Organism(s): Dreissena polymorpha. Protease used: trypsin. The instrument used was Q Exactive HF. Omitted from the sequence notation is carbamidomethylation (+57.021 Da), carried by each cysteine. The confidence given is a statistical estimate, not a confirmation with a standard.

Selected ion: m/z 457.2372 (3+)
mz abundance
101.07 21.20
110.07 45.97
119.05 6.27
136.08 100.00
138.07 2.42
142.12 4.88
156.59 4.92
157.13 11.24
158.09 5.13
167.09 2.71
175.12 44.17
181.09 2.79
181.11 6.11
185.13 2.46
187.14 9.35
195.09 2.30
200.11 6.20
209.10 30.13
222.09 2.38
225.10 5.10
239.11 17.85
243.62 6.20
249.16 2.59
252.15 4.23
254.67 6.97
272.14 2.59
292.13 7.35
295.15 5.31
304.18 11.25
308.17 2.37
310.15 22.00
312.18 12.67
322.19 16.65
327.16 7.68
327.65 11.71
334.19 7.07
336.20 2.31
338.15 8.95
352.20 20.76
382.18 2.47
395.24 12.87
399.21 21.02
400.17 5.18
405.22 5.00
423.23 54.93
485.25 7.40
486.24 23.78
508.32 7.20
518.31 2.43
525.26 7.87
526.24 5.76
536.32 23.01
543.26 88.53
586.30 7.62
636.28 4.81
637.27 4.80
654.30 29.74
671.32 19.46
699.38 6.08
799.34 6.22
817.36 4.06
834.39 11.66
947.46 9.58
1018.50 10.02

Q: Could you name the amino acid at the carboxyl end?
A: R = arginine.

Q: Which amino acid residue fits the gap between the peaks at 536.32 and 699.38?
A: Here the gap is 163.06, a match for tyrosine (Y) with its residue mass of 163.06.

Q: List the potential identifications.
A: ITHAIYQGSSHR
Chance of being right: 99%
Not ruled out: -

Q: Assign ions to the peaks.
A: {"101.07": "Q immonium", "110.07": "H immonium", "136.08": "Y immonium", "156.59": "y2++", "157.13": "internal-AI-CO", "158.09": "y1-NH3", "175.12": "y1", "181.11": "internal-HA-CO", "185.13": "internal-AI", "187.14": "a2", "200.11": "y3++", "209.10": "internal-HA", "225.10": "internal-SH", "239.11": "internal-TH", "243.62": "y4++", "272.14": "y5++", "295.15": "y2-NH3", "310.15": "internal-THA", "312.18": "y2", "322.19": "internal-HAI", "327.16": "y6-H2O++", "327.65": "y6-NH3++", "334.19": "b3-H2O", "352.20": "b3", "382.18": "y3-NH3", "395.24": "a4", "399.21": "y3", "405.22": "b4-H2O", "423.23": "b4", "485.25": "internal-HAIY", "486.24": "y4", "508.32": "a5", "518.31": "b5-H2O", "525.26": "y5-H2O", "526.24": "y5-NH3", "536.32": "b5", "543.26": "y5", "654.30": "y6-NH3", "671.32": "y6", "699.38": "b6", "817.36": "y7-NH3", "834.39": "y7", "947.46": "y8", "1018.50": "y9"}

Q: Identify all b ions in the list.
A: b3, b4, b5 and b6.

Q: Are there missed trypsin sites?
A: No missed sites.

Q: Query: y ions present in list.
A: y1, y2, y3, y4, y5, y6, y7, y8 and y9.

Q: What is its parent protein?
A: Sushi, von Willebrand factor type A, EGF and pentraxin domain-containing protein 1 (DPMN_082738, A0A9D3Y9T2), residues 3149 to 3160.